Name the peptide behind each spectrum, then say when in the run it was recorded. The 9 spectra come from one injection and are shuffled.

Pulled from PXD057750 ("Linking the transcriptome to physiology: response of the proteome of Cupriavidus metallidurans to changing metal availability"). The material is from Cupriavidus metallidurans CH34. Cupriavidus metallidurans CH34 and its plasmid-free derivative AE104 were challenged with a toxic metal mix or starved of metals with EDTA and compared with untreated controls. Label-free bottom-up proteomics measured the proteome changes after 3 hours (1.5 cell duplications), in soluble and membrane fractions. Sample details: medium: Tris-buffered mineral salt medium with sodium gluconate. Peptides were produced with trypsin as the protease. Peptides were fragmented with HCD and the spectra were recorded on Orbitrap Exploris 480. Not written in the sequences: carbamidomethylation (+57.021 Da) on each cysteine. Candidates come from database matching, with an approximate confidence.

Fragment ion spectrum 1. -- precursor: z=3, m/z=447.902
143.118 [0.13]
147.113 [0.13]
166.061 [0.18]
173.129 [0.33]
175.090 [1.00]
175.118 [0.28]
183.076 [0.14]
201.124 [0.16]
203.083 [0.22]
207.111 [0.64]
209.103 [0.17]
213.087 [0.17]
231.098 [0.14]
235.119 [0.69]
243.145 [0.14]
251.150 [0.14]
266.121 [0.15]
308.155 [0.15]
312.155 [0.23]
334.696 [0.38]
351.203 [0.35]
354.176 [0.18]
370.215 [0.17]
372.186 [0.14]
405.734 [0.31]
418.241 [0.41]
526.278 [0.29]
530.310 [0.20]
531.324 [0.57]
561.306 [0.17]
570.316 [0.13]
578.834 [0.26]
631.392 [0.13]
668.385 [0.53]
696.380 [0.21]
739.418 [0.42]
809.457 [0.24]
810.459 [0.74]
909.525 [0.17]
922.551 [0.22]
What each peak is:
- y1, 175.118
- y4, 418.241
- y5, 531.324
- y6, 668.385
- y6²⁺, 334.696
- y7, 739.418
- y7²⁺, 370.215
- y8, 810.459
- y8²⁺, 405.734
- y9, 909.525
- y11²⁺, 570.316
- b2, 203.083
- y11-H2O²⁺, 561.306
- a2, 175.090
- internal TV-CO, 173.129
- internal TV, 201.124
- internal AH, 209.103
- internal ET-H2O, 213.087
- internal ET, 231.098
- internal HL, 251.150
Possible peptides: {"AMETVAAHLGVSR": "99%"}
Elution time: 51.5 minutes

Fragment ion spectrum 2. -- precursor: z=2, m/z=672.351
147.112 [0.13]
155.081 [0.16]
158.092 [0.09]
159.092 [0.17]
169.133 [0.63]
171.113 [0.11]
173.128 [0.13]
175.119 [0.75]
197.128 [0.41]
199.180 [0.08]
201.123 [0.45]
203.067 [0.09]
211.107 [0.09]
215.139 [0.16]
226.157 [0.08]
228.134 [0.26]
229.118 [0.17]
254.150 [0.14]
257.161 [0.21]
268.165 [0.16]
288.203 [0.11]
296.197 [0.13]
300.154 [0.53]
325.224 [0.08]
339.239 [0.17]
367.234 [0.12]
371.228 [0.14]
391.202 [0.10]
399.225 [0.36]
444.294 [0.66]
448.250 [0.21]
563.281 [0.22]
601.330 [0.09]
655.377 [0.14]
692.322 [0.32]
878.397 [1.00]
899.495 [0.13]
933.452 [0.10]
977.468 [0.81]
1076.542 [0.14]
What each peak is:
- y1, 175.119
- y4, 448.250
- y5, 563.281
- y6, 692.322
- y7, 878.397
- y8, 977.468
- y9, 1076.542
- b2, 171.113
- b3, 268.165
- b4, 367.234
- y1-NH3, 158.092
- a4, 339.239
- internal GP, 155.081
- internal PV-CO, 169.133
- internal PV, 197.128
- internal DS, 203.067
- internal GPV, 254.150
- internal PVV, 296.197
- immonium W, 159.092
Possible peptides: {"LGPVVWEDSVSR": "99%"}
Elution time: 81.5 minutes

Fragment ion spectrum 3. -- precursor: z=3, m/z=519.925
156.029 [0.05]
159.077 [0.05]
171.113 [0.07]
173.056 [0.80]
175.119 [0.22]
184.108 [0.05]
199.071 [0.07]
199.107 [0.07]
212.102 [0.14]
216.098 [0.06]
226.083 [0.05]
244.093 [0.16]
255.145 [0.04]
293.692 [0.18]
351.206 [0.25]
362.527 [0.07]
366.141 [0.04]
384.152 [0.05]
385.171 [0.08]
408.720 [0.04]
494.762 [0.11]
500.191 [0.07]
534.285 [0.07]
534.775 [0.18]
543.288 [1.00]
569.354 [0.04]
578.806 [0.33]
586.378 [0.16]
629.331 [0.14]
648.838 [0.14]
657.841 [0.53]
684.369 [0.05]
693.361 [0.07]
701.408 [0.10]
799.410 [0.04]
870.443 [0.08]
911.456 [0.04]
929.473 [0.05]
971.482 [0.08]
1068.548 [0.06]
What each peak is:
- y1, 175.119
- y5, 586.378
- y5²⁺, 293.692
- y6, 701.408
- y6²⁺, 351.206
- y7²⁺, 408.720
- y9²⁺, 494.762
- y10²⁺, 543.288
- y11²⁺, 578.806
- y12²⁺, 629.331
- y13²⁺, 657.841
- y14²⁺, 693.361
- b2, 173.056
- b3, 244.093
- y5-NH3, 569.354
- y7-NH3, 799.410
- y8-NH3, 870.443
- y9-NH3, 971.482
- y10-NH3, 1068.548
- y10-H2O²⁺, 534.285
- y10-NH3²⁺, 534.775
- y13-H2O²⁺, 648.838
- b3-H2O, 226.083
- b5-H2O, 384.152
- a3, 216.098
- internal GT, 159.077
- internal PT-CO, 171.113
- internal PT, 199.107
- internal PTAD, 385.171
Possible peptides: {"DGAGTAPTADDAALRR": "99%"}
Elution time: 30.2 minutes

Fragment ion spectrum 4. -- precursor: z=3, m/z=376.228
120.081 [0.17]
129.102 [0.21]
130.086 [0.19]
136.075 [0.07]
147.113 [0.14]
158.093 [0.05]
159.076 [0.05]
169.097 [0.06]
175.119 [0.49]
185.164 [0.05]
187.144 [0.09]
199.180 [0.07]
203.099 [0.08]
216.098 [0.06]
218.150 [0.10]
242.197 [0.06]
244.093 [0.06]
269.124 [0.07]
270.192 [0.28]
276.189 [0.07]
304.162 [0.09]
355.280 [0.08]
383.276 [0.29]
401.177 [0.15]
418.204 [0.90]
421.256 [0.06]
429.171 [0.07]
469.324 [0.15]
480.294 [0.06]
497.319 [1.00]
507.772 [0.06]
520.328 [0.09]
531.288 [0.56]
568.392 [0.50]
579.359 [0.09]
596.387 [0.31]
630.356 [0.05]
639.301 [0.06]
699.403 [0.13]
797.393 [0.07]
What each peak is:
- y1, 175.119
- y2, 304.162
- y3, 418.204
- y4, 531.288
- y5, 630.356
- b2, 270.192
- b3, 383.276
- b4, 497.319
- b5, 596.387
- y1-NH3, 158.093
- y3-NH3, 401.177
- b4-NH3, 480.294
- b5-NH3, 579.359
- a2, 242.197
- a3, 355.280
- a4, 469.324
- a5, 568.392
- internal NE-CO, 216.098
- internal NE, 244.093
Possible peptides: {"RLLNVLNER": "99%"}
Elution time: 52.3 minutes

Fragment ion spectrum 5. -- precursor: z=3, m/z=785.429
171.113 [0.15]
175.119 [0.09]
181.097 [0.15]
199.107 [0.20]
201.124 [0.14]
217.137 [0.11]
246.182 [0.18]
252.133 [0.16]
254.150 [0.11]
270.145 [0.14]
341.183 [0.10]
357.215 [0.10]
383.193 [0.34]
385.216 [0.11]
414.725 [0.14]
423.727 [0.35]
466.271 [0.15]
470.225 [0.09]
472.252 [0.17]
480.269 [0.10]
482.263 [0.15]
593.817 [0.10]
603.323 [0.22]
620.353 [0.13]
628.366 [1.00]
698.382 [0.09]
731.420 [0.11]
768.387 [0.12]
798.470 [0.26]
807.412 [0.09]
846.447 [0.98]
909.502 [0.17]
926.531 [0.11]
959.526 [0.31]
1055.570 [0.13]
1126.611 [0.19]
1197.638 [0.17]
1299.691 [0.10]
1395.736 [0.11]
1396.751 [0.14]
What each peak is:
- y2, 246.182
- y6, 628.366
- y8, 798.470
- y9, 926.531
- y10, 1055.570
- y11, 1126.611
- y12, 1197.638
- y14, 1395.736
- y14²⁺, 698.382
- b3, 385.216
- b5, 603.323
- b6, 731.420
- b7, 846.447
- b7²⁺, 423.727
- b8, 959.526
- b8²⁺, 480.269
- b12, 1299.691
- b15²⁺, 807.412
- y3-H2O, 357.215
- y9-NH3, 909.502
- b7-H2O²⁺, 414.725
- internal GL, 171.113
- internal PT-H2O, 181.097
- internal PT, 199.107
- internal PTA-H2O, 252.133
- internal PGV, 254.150
- internal PTA, 270.145
- internal PTAA, 341.183
- internal PGVE, 383.193
- internal PTAAE, 470.225
- internal PGVEV, 482.263
- y14 iso1, 1396.751
Possible peptides: {"RVEAFKDIPTAAEQGLPGVEVK": "99%"}
Elution time: 89.4 minutes

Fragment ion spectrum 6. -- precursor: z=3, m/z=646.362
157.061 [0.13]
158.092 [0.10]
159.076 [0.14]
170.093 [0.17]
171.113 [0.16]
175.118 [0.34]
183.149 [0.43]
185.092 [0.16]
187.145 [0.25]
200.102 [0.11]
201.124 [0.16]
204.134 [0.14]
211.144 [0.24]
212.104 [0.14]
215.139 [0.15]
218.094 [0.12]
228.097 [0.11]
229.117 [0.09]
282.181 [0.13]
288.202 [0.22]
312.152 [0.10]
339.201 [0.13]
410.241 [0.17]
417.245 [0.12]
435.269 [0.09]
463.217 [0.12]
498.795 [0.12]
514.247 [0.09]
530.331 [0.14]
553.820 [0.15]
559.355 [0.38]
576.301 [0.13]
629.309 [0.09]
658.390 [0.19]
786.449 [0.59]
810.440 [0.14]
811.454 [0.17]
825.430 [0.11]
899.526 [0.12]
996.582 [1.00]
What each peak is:
- y1, 175.118
- y2, 288.202
- y3, 417.245
- y4, 530.331
- y5, 658.390
- y6, 786.449
- y7, 899.526
- y8, 996.582
- y8²⁺, 498.795
- b2, 201.124
- b6, 629.309
- y1-NH3, 158.092
- y9-H2O²⁺, 553.820
- b3-H2O, 312.152
- b5-H2O, 514.247
- internal PL-CO, 183.149
- internal AQ, 200.102
- internal PL, 211.144
- internal PLA, 282.181
- internal QPI, 339.201
- internal PLAQ, 410.241
Possible peptides: {"LSETTPLAQPIQQIEIR": "99%"}
Elution time: 103.1 minutes

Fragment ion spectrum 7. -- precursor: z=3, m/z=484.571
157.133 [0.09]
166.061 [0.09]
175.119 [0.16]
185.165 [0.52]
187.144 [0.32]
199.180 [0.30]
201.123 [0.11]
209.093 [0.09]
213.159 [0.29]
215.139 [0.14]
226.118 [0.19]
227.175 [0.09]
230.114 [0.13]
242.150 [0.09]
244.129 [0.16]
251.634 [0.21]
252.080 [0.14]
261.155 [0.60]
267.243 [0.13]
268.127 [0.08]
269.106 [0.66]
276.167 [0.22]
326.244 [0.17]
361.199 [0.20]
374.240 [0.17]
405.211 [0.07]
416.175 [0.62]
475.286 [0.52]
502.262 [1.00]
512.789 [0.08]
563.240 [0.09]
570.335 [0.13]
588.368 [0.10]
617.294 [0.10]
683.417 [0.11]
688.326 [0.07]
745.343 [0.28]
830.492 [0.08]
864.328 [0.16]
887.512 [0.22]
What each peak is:
- y2, 261.155
- y3, 374.240
- y4, 475.286
- y5, 588.368
- b2, 269.106
- b3, 416.175
- b4, 563.240
- b7, 864.328
- y2-NH3, 244.129
Possible peptides: {"MHFFEGDITINK": "99%"}
Probable second peptide in the scan: VILVGNLGADPETR/3 at m/z 485.27, with y1 175.119, b2 213.159, y2 276.167, b3 326.244, y3 405.211, y4 502.262, y6 688.326, y7 745.343
Elution time: 81.4 minutes

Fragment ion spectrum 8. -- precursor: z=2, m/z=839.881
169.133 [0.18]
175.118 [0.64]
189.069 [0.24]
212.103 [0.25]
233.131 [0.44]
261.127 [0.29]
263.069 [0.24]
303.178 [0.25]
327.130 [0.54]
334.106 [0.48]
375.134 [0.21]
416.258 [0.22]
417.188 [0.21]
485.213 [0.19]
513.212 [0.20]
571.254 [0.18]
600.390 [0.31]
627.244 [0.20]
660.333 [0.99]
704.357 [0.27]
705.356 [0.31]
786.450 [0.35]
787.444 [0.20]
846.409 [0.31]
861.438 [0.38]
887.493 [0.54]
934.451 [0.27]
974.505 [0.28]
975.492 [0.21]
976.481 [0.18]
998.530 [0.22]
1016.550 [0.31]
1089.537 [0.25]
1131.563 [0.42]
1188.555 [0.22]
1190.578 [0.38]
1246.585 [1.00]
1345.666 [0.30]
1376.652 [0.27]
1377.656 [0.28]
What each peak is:
- y1, 175.118
- y2, 303.178
- y3, 416.258
- y5, 600.390
- y7, 786.450
- y8, 887.493
- y9, 1016.550
- y10, 1131.563
- y11, 1246.585
- y12, 1345.666
- b3, 334.106
- y9-H2O, 998.530
Possible peptides: {"ADM(+15.99)VDDETGEALIQR": "99%"}
Elution time: 61.5 minutes

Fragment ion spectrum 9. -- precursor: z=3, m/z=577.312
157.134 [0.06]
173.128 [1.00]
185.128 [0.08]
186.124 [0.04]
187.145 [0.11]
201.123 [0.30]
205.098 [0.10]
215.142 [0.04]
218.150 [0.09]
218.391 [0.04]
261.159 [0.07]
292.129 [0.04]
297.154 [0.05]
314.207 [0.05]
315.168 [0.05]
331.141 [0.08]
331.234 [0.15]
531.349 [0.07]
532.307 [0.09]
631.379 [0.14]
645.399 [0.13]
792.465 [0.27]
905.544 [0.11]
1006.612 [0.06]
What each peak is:
- y2, 218.150
- y3, 331.234
- y5, 531.349
- y6, 645.399
- y7, 792.465
- y8, 905.544
- y9, 1006.612
- b2, 201.123
- y3-NH3, 314.207
- a2, 173.128
- internal LA-CO, 157.134
- internal LA, 185.128
- internal FG, 205.098
- internal IF, 261.159
- internal FGS, 292.129
- internal NSI-H2O, 297.154
- internal NSI, 315.168
Possible peptides: {"SIFGSTMTLFNSILAK": "99%"}
Elution time: 164.0 minutes